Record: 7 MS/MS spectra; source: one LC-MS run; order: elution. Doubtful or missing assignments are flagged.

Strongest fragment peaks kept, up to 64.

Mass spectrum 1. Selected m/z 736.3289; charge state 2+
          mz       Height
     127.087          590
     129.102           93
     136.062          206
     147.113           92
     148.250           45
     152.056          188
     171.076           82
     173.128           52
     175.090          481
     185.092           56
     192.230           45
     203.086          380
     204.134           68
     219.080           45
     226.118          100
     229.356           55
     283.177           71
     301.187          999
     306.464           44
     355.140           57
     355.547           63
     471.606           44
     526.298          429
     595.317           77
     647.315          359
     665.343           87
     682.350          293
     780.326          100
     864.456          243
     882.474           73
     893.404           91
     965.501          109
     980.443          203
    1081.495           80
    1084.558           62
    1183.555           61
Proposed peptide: AMSTTSISS[+79.9663]PQPGK [90%]; alternatively AMSTTSIS[+79.9663]SPQPGK [10%]
Too few site-determining ions to place the modification firmly.
Peak identities for the first candidate:
ion	m/z
y1-H2O	129.102
y1	147.113
a2	175.090
b2	203.086
y2	204.134
int(MS)	219.080
int(PQ)	226.118
y3-H2O	283.177
y3	301.187
y5	526.298
y6-H3PO4	595.317
y7-H3PO4	682.350
y7	780.326
y9-H3PO4	882.474
y8	893.404
y9	980.443
y10	1081.495
y11-H3PO4	1084.558

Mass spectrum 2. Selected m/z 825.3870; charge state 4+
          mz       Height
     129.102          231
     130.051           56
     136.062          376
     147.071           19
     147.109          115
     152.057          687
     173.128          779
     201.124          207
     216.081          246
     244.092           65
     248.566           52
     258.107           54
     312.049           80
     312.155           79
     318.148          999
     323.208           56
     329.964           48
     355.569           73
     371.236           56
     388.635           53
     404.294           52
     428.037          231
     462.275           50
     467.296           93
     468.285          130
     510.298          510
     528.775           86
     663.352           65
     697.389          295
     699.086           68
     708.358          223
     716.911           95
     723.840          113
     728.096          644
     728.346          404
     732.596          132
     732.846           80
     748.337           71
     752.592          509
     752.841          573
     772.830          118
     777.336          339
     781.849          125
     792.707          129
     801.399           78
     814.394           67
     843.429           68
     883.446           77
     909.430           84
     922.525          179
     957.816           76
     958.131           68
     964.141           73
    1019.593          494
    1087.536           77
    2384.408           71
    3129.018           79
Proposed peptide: SLENETLNKEEDC[+57.0215]HS[+79.9663]PTSKPPKPDQPLK [55%]; alternatively SLENET[+79.9663]LNKEEDC[+57.0215]HSPTSKPPKPDQPLK [25%]
Too few site-determining ions to place the modification firmly.
Peak identities for the first candidate:
ion	m/z
y1-H2O	129.102
a2	173.128
b2	201.124
b3-H2O	312.155
int(KPP)	323.208
y4-H2O	467.296
y4-NH3	468.285
y9 2+	510.298
y6	697.389
y13 2+	716.911
b13-H2O 2+	772.830
b13 2+	781.849
y23 3+	909.430
y8	922.525
y9	1019.593

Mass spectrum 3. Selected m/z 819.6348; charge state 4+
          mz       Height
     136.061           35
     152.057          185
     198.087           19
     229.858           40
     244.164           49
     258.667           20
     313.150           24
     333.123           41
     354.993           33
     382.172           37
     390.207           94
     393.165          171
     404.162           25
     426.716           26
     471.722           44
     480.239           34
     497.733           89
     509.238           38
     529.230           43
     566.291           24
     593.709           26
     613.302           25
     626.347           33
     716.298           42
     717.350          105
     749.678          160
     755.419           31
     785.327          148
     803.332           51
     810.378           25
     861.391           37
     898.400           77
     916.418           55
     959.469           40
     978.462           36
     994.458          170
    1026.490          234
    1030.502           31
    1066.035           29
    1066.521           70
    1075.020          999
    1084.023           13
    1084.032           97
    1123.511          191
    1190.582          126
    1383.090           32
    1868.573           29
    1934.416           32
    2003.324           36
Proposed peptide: M[+15.9949]GQAPSQSLLPPAQDQPRS[+79.9663]PVPSAFSDQSR [90%]
Peak identities:
ion	m/z
int(PSQ)	313.150
b3	333.123
y3	390.207
b4	404.162
y9 2+	497.733
int(PPAQD)	509.238
int(PSQSLL)	626.347
b7	716.298
y20 3+	749.678
b8-H2O	785.327
b8	803.332
y7	810.378
y15-NH3 2+	861.391
b9-H2O	898.400
b9	916.418
y9	994.458
y19-H3PO4 2+	1026.490
y20-H3PO4 2+	1075.020
y11	1190.582

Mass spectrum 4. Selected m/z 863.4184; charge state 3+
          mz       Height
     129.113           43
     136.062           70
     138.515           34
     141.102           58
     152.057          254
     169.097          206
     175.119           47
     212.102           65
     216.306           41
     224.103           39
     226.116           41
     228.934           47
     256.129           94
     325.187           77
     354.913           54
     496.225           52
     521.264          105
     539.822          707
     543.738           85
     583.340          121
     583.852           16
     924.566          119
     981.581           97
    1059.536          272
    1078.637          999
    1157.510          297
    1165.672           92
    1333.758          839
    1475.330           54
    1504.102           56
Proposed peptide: GSGRS[+79.9663]S[+79.9663]PAPNLAPASPGPAQLQLVR [40%]; alternatively GS[+79.9663]GRSS[+79.9663]PAPNLAPASPGPAQLQLVR [40%]; alternatively GS[+79.9663]GRS[+79.9663]SPAPNLAPASPGPAQLQLVR [10%]
Too few site-determining ions to place the modification firmly.
Peak identities for the first candidate:
ion	m/z
R immonium	129.113
int(PA-CO)	141.102
int(PA)	169.097
y1	175.119
int(PN)	212.102
int(PAS)	256.129
int(PNL)	325.187
y10 2+	539.822
b11-H3PO4 2+	543.738
y11 2+	583.340
y8	924.566
y9	981.581
y10	1078.637
b12-H3PO4	1157.510
y11	1165.672
y13	1333.758

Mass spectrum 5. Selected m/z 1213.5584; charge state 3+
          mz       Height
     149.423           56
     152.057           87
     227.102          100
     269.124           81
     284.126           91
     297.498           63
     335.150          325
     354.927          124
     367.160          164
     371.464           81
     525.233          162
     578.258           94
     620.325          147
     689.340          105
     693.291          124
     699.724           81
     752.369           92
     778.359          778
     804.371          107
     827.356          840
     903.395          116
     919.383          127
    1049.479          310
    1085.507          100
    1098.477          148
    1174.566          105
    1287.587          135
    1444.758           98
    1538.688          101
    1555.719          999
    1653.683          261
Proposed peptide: LASPSGSTSSGLEVVAPEGTSAPGGGPGTLDDS[+79.9663]ATIC[+57.0215]R [55%]
Peak identities:
ion	m/z
int(PE)	227.102
int(PGGG)	269.124
int(PEG)	284.126
y2	335.150
y5	620.325
y6-H3PO4	689.340
y12 2+	693.291
y16-H3PO4 2+	778.359
y7-H3PO4	804.371
y16 2+	827.356
y8-H3PO4	919.383
y22-H3PO4 2+	1049.479
y22 2+	1098.477
b13	1174.566
y12-H3PO4	1287.587
y16-H3PO4	1555.719
y16	1653.683

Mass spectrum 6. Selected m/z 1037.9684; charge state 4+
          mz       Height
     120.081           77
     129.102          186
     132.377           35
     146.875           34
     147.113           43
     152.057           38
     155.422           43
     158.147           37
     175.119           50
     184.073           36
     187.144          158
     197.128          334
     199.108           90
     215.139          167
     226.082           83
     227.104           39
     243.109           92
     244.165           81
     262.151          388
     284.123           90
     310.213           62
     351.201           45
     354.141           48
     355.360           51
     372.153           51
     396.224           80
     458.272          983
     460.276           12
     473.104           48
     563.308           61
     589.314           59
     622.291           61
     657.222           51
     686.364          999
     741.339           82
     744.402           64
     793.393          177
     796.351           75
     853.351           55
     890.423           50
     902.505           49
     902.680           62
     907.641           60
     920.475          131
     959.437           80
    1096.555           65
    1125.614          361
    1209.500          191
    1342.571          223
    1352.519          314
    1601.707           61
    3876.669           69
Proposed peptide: QNEPGLQTEDVQKPPLQMDNSVFLDDDS[+79.9663]NQPMPVSR [55%]
Peak identities:
ion	m/z
F immonium	120.081
y1	175.119
int(PV)	197.128
int(EP-CO)	199.108
b2-NH3	226.082
int(EP)	227.104
b2	243.109
y2	262.151
int(EPG)	284.123
b3-H2O	354.141
b3	372.153
int(PGLQ)	396.224
y4	458.272
y5	589.314
y6	686.364
y12-H3PO4	1342.571

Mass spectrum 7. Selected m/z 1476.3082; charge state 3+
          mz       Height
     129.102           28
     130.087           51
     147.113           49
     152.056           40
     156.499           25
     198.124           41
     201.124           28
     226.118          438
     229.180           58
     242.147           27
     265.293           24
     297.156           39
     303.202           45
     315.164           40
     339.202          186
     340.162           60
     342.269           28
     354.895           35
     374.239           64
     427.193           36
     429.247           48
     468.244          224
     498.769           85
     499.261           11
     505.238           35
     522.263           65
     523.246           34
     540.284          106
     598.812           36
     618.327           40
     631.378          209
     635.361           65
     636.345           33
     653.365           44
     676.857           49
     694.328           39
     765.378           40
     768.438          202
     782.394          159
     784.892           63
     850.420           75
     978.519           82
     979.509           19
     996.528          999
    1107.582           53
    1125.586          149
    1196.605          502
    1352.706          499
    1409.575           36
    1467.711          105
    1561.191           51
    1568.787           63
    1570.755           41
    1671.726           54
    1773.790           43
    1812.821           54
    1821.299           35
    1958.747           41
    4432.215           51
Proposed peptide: LSNPQIEWQNSTIDS[+79.9663]EDGEQFDNMTDGVAEPMHGSLAGVK [35%]; alternatively LSNPQIEWQNS[+79.9663]TIDSEDGEQFDNMTDGVAEPMHGSLAGVK [35%]; alternatively LSNPQIEWQNST[+79.9663]IDSEDGEQFDNMTDGVAEPMHGSLAGVK [20%]
Too few site-determining ions to place the modification firmly.
Peak identities for the first candidate:
ion	m/z
y1-H2O	129.102
y1-NH3	130.087
y1	147.113
int(PQ-CO)	198.124
b2	201.124
int(PQ)	226.118
b3-H2O	297.156
y3	303.202
b3	315.164
int(PQI)	339.202
int(NPQ)	340.162
y4	374.239
int(SNPQ)	427.193
int(PQIE)	468.244
y10 2+	498.769
b5-H2O	522.263
b5-NH3	523.246
b5	540.284
y12 2+	598.812
y7	631.378
b6-H2O	635.361
b6-NH3	636.345
b6	653.365
y14 2+	676.857
b7-NH3	765.378
y8	768.438
b7	782.394
y16 2+	784.892
y17 2+	850.420
y10-H2O	978.519
y10-NH3	979.509
y10	996.528
y11-H2O	1107.582
y11	1125.586
y12	1196.605
y14	1352.706
y27-H3PO4 2+	1409.575
y15	1467.711
y16	1568.787

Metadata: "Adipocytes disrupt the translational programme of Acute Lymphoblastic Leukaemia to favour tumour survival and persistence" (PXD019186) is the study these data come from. The sample was sourced from Homo sapiens. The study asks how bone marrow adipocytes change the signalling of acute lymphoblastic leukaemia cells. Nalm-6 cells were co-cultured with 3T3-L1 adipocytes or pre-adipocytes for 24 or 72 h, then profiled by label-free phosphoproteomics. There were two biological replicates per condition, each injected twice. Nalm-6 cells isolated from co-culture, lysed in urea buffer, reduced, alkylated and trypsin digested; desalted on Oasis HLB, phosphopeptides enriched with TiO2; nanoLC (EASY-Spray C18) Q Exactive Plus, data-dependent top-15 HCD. The sample: strain: Nalm-6; material: leukaemia cells isolated from co-culture; health: acute lymphoblastic leukaemia; medium: RPMI 1640 with 10% FBS; extract: phosphopeptides (TiO2 enrichment). The proteins had been digested by trypsin.